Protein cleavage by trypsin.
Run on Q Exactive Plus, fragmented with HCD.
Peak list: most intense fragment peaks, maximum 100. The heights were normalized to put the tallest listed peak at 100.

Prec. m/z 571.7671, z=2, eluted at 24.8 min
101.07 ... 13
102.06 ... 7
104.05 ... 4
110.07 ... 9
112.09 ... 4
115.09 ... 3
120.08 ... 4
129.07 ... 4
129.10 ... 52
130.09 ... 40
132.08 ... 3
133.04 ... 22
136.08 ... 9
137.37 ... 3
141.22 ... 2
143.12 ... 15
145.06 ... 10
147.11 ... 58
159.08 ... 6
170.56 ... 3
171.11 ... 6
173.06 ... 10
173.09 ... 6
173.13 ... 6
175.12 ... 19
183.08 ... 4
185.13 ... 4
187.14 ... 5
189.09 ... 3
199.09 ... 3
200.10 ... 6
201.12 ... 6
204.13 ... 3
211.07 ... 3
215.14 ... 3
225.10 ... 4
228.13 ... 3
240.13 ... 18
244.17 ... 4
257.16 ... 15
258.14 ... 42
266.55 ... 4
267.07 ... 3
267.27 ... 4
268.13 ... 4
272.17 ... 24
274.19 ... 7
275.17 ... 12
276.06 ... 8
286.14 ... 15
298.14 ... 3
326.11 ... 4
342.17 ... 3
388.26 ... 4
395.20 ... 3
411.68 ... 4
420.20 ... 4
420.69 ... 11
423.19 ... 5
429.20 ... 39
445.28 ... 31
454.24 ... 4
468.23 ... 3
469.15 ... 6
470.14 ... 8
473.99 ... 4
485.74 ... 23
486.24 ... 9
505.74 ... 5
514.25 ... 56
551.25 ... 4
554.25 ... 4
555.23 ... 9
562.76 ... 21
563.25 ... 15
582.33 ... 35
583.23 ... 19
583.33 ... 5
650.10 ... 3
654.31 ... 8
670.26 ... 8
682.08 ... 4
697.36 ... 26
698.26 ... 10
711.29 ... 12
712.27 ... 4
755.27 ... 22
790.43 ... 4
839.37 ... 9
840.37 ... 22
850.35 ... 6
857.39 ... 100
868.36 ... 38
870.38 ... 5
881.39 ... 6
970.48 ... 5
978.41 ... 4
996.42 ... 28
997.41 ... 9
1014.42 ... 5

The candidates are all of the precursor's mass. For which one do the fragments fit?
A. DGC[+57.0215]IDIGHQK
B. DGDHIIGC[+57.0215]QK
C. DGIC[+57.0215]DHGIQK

DGIC[+57.0215]DHGIQK, choice C. A count of matched b and y ions gives 10 for A, 8 for B and 17 for C.

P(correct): 99%
Peak annotations: 101.07 is Q immonium, 110.07 is H immonium, 129.10 is y1-H2O, 130.09 is y1-NH3, 133.04 is C(cam) immonium, 143.12 is int. GI-CO, 145.06 is a2, 147.11 is y1, 171.11 is int. GI, 173.06 is b2, 257.16 is y2-H2O, 258.14 is a3, 268.13 is b3-H2O, 275.17 is y2, 276.06 is int. C[+57.0215]D, 286.14 is b3, 388.26 is y3, 420.20 is y7-H2O²⁺, 420.69 is y7-NH3²⁺, 429.20 is y7²⁺, 445.28 is y4, 470.14 is int. C[+57.0215]DHG, 485.74 is y8²⁺, 505.74 is y9-NH3²⁺, 514.25 is y9²⁺, 562.76 is prec-H2O²⁺, 563.25 is prec-NH3²⁺, 582.33 is y5, 670.26 is a6, 697.36 is y6, 698.26 is b6, 755.27 is b7, 840.37 is y7-NH3, 850.35 is b8-H2O, 857.39 is y7, 868.36 is b8, 970.48 is y8, 978.41 is b9-H2O, 996.42 is b9